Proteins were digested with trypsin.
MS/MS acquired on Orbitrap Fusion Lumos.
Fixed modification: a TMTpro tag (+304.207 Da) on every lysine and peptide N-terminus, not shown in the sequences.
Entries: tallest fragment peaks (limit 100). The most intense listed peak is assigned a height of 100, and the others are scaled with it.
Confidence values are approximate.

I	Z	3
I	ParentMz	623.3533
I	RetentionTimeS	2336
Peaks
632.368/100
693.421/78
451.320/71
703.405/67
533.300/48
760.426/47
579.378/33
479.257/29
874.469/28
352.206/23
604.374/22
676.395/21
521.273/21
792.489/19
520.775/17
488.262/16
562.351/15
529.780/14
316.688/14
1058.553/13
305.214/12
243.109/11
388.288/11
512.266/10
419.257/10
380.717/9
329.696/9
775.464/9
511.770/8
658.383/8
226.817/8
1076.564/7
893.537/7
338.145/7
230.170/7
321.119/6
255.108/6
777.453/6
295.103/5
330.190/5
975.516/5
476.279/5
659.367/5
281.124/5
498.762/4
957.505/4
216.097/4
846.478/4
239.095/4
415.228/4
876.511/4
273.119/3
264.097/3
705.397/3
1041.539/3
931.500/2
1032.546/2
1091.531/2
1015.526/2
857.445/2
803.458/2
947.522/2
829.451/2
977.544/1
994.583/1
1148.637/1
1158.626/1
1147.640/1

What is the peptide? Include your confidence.
* NGGVAGNTTVNQK 0.99

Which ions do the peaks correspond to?
216.097: int. NT; 243.109: int. NQ; 255.108: int. GNT-H2O; 273.119: int. GNT; 305.214: tag ion; 419.257: b1; 451.320: y1; 476.279: b2; 533.300: b3; 562.351: y2-NH3; 579.378: y2; 604.374: a4; 632.368: b4; 676.395: y3-NH3; 693.421: y3; 703.405: b5; 760.426: b6; 775.464: y4-NH3; 792.489: y4; 846.478: a7; 857.445: b7-NH3; 874.469: b7; 876.511: y5-NH3; 893.537: y5; 947.522: a8; 957.505: b8-H2O; 975.516: b8; 994.583: y6; 1058.553: b9-H2O; 1076.564: b9; 1147.640: y8-H2O; 1148.637: y8-H2O iso1

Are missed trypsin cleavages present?
Zero missed sites.

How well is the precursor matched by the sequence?
Compared with the calculated m/z (623.3542), the error amounts to -1.5 ppm.

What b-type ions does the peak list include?
b1, b2, b3, b4, b5, b6, b7, b8 and b9.